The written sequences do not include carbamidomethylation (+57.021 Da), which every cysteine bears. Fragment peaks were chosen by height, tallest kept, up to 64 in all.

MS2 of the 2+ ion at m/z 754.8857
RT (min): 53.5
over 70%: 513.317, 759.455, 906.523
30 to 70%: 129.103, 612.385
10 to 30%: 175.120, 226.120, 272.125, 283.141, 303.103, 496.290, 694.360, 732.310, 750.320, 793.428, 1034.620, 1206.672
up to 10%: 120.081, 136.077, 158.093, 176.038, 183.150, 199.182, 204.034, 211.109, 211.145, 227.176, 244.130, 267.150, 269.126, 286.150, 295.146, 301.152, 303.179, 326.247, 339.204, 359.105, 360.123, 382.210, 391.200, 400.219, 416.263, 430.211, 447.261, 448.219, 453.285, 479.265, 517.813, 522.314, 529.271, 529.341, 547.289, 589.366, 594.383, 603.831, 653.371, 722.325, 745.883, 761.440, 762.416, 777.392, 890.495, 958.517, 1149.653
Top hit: [Carbamyl]-CVGDKFFVPLQR
Match confidence: 90%
Monoisotopic mass: 1507.7606 Da
Bond coverage: 11 of 11
Source protein: Small RNA 2'-O-methyltransferase (HENMT1, Q5T8I9)
Neutral mass: 1507.757 Da
Matched peaks:
* 513.317 = y4
* 906.523 = y7
* 759.455 = y6
* 612.385 = y5
* 175.120 = y1
* 496.290 = y4-NH3
* 1034.620 = y8
* 272.125 = internal VGD
* 1206.672 = y10
* 750.320 = b6
* 732.310 = b6-H2O
* 400.219 = internal VGDK
* 1149.653 = y9
* 339.204 = internal PLQ
* 244.130 = internal DK
* 517.813 = y8^2
* 286.150 = y2-NH3
* 448.219 = internal GDKF
* 303.179 = y2
* 301.152 = internal GDK
* 120.081 = Imm-F
* 295.146 = internal FF
* 416.263 = y3
* 653.371 = y11^2
* 183.150 = internal PL-CO
* 391.200 = internal DKF
* 158.093 = y1-NH3
* 211.145 = internal PL
* 267.150 = internal FF-CO
* 745.883 = precursor-H2O^2
* 603.831 = y10^2

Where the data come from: Sample origin: Homo sapiens. Fragmentation by HCD.